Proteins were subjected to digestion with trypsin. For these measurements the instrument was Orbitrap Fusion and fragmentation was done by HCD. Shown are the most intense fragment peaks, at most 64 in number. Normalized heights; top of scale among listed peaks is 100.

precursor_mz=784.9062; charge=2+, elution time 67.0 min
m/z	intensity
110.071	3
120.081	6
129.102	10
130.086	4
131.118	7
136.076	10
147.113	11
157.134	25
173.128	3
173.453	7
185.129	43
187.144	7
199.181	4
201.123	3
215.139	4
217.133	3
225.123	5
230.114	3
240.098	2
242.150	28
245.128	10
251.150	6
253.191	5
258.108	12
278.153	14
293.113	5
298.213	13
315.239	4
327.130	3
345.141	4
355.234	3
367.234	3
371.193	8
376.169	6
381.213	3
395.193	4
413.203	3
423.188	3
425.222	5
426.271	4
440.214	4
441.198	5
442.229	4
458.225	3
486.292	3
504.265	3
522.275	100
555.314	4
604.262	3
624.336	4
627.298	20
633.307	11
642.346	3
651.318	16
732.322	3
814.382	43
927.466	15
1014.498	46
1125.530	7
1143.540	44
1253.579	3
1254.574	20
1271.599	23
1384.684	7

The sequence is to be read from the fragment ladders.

Precursor m/z 784.9062 at 2+ works out to 1567.798 Da neutral mass.

The y series is read from the C-terminus and starts from water plus a proton (19.018):
y1 147.113: +128.095 = K
y2 278.153: +131.040 = M
y3 425.222: +147.069 = F
y4 522.275: +97.053 = P
y5 651.318: +129.043 = E
y6 814.382: +163.064 = Y
y7 927.466: +113.084 = L/I
y8 1014.498: +87.032 = S
y9 1143.540: +129.042 = E
y10 1271.599: +128.059 = Q
y11 1384.684: +113.085 = L/I
Interval from the last y ion to the full peptide (MH+): 184.12 = a gap that fits A + L/I (order open)

b series (read from the N-terminus; start 1.007, a proton):
b2 185.129: +184.122 = a gap that fits A + L/I (order open)
b3 298.213: +113.084 = L/I
b4 426.271: +128.058 = Q
b5 555.314: +129.043 = E
b6 642.346: +87.032 = S

These singly charged ions give only part of the sequence: <184.122>LQESLYEPFMK. Any L could be I.

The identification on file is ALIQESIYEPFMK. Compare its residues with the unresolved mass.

184.122 = AL (calculated 184.121)
Calculated mass 1567.796 Da; observed 1567.798 Da.

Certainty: confident, 99%
Fragment matches: [(120.081, "F immonium"), (129.102, "y1-H2O"), (130.086, "y1-NH3"), (136.076, "Y immonium"), (147.113, "y1"), (157.134, "a2"), (173.128, "internal SI-CO"), (185.129, "b2"), (201.123, "internal SI"), (217.133, "internal PF-CO"), (230.114, "internal QE-CO"), (240.098, "internal QE-H2O"), (242.150, "internal IQ"), (245.128, "internal PF"), (258.108, "internal QE"), (278.153, "y2"), (293.113, "internal YE"), (298.213, "b3"), (327.130, "internal QES-H2O"), (345.141, "internal QES"), (355.234, "internal LIQ"), (371.193, "internal IQE"), (376.169, "internal PFM"), (425.222, "y3"), (426.271, "b4"), (458.225, "internal IQES"), (504.265, "y4-H2O"), (522.275, "y4"), (555.314, "b5"), (624.336, "b6-H2O"), (627.298, "y10-H2O 2+"), (633.307, "y5-H2O"), (642.346, "b6"), (651.318, "y5"), (814.382, "y6"), (927.466, "y7"), (1014.498, "y8"), (1125.530, "y9-H2O"), (1143.540, "y9"), (1253.579, "y10-H2O"), (1254.574, "y10-NH3"), (1271.599, "y10"), (1384.684, "y11")]